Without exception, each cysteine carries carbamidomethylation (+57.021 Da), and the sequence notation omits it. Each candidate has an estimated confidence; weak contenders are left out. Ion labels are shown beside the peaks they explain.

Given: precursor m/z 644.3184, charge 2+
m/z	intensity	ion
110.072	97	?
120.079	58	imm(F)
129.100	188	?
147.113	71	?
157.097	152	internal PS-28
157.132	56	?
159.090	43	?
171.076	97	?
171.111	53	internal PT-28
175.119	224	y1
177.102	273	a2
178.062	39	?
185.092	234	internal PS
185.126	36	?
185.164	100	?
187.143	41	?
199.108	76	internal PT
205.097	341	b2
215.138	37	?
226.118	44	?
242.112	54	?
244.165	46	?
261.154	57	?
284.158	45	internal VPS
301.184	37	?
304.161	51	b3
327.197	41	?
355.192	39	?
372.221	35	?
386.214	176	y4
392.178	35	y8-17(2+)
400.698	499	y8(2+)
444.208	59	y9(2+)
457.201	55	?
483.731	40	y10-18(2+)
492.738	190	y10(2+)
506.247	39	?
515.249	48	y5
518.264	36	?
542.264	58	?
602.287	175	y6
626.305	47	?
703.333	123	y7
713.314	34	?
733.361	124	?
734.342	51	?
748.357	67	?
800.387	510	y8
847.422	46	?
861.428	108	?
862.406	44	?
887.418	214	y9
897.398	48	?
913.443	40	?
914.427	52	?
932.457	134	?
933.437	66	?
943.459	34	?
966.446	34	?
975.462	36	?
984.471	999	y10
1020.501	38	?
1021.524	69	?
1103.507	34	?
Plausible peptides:
#1 GFVPSPTSEPGGR, probability 99%
PTMs: none
Molecular formula: C56H86N16O19
Mass error: -2.5 ppm
Share of listed intensity explained: 65%
Bond coverage: 9 of 12

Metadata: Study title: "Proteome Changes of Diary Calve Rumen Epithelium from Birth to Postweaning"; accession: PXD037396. The sample is from Bos taurus. The peptides result from digestion with trypsin. Instrument and fragmentation method: Q Exactive HF, HCD.